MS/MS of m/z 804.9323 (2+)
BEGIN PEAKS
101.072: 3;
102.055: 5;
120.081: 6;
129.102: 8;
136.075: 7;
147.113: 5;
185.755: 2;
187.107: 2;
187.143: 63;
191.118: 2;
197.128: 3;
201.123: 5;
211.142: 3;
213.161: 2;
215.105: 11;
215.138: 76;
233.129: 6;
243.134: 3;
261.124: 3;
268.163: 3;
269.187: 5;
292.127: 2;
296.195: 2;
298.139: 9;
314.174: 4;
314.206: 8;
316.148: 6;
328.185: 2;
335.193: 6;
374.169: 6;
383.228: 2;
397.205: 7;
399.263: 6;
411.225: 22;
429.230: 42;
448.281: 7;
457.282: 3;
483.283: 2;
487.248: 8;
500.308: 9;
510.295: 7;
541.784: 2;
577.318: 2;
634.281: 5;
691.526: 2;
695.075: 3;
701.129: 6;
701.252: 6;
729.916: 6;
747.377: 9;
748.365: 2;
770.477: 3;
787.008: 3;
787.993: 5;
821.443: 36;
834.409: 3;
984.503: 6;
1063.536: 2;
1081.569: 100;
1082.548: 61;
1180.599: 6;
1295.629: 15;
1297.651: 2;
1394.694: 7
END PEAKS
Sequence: TLVDVPYPFEISTK
Conf.: 99%
Other candidates: none close
Modified residues: none
Precursor error: +3.3 ppm
Bonds covered: 10 of 13
Protein match: Uncharacterized protein YlbN (ylbN, O34445)
Residues: 70-83
Protein's organism: Bacillus subtilis
Measured neutral mass: 1607.850 Da
Labelled peaks:
mz,ion
147.113,y1
335.193,y3
448.281,y4
577.318,y5
821.443,y7
411.225,y7^2+
984.503,y8
1081.569,y9
1295.629,y11
1394.694,y12
215.138,b2
314.206,b3
429.230,b4
129.102,y1-H2O
1063.536,y9-H2O
197.128,b2-H2O
296.195,b3-H2O
510.295,b5-H2O
187.143,a2
201.123,IS internal
213.161,LV internal
233.129,PY-CO internal
243.134,EI internal
261.124,PY internal
328.185,LVD internal
374.169,PFE internal
102.055,immonium E
120.081,immonium F
136.075,immonium Y

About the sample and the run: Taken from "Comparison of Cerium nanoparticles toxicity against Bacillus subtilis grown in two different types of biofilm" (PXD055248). This one is from Bacillus subtilis. Cell pellets lysed in urea/CTAB buffer, proteins embedded in photopolymerised polyacrylamide plugs, reduced, alkylated, in-gel trypsin digestion; nanoLC C18 (nanoACQUITY) coupled to Q Exactive Plus, positive mode, top-10 data-dependent HCD. The sample: strain: NCIB3610. Proteins were proteolysed with trypsin.